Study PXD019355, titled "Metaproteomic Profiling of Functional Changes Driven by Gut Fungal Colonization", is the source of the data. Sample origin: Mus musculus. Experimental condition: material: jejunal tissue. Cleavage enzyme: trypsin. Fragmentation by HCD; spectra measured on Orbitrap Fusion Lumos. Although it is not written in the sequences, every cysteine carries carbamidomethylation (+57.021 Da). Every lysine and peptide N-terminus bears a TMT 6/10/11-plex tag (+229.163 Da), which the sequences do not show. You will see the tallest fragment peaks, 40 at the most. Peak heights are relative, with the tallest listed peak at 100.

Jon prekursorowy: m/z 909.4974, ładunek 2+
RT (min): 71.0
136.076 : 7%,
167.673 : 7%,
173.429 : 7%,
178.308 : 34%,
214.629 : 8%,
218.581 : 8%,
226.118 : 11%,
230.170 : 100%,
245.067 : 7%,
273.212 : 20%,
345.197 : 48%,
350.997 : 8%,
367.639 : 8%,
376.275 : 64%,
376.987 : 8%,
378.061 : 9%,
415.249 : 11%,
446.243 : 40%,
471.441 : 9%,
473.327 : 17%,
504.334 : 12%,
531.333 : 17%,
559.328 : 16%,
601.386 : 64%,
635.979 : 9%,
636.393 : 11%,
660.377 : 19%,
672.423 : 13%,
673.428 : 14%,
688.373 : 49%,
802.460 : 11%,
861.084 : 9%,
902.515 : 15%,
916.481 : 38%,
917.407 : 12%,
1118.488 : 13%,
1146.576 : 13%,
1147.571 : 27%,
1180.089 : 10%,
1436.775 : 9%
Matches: {"DTIEIDTEAPQK": "confident"}
Modified residues: only the fixed ones
Elemental formula: C73[13C]8H134N16[15N]2O28
Calculated mass: 1816.9824 Da
Bonds covered: 9 of 11
Protein: Sodium/glucose cotransporter 1 (Slc5a1, Q8C3K6)
Residues: 587-598
Observed mass: 1816.980 Da
Order not shown by the fragments: I5-D6, T7-E8
Peak annotations: PQ internal = 226.118, tag ion = 230.170, b1 = 345.197, y1 = 376.275, b2 = 446.243, y2 = 504.334, a3 = 531.333, b3 = 559.328, y3 = 601.386, a4 = 660.377, y4 = 672.423, b4 = 688.373, y6 = 902.515, b6 = 916.481, b8 = 1146.576